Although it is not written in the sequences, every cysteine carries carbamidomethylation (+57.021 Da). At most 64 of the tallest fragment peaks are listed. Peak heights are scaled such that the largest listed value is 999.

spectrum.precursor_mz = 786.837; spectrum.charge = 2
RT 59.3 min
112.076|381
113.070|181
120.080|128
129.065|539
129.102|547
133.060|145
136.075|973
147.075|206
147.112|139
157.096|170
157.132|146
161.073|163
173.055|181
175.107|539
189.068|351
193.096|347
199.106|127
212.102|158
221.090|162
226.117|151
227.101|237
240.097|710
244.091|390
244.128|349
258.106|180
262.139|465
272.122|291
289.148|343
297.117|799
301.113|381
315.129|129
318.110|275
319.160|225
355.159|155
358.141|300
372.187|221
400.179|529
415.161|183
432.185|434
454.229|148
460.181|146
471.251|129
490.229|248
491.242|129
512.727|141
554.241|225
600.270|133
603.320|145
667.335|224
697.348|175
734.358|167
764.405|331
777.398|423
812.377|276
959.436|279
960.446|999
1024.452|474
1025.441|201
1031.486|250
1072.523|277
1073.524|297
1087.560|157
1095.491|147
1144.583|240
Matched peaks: y(8)-CH4SO = 960.446; immonium Y = 136.075; b(3)-H2O = 297.117; b(2)-H2O = 240.097; y(1)-H2O = 129.102; y(8) = 1024.452; int PEM = 358.141; y(9)-CH4SO = 1031.486; y(4)-CH4SO = 490.229; y(4) = 554.241; b(2) = 258.106; y(6)-CH4SO = 734.358; y(9) = 1095.491; b(4)-H2O = 460.181; y(8)++ = 512.727; y(1) = 147.112; int PEMIE = 600.270; b(3) = 315.129
Shortlist: {"EQGYAPEMIEM(ox)MK": 0.35, "EQGYAPEM(ox)IEMMK": 0.35, "EQGYAPEMIEMM(ox)K": 0.30}
Localization is not certain.
Observed mass: 1571.659 Da

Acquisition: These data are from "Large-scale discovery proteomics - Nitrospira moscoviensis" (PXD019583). Sample: Nitrospira moscoviensis. Sample details: run type: fraction series; strain: M-1; genome: NZ_CP011801.1; material: cells; medium: NOB mineral salts medium with nitrite; setting: membrane bioreactor, steady state; extract: soluble protein fraction, high pH reversed-phase fractionated; fraction: high pH fraction 3. Digestion of the proteins employed trypsin. MS instrument: Q Exactive.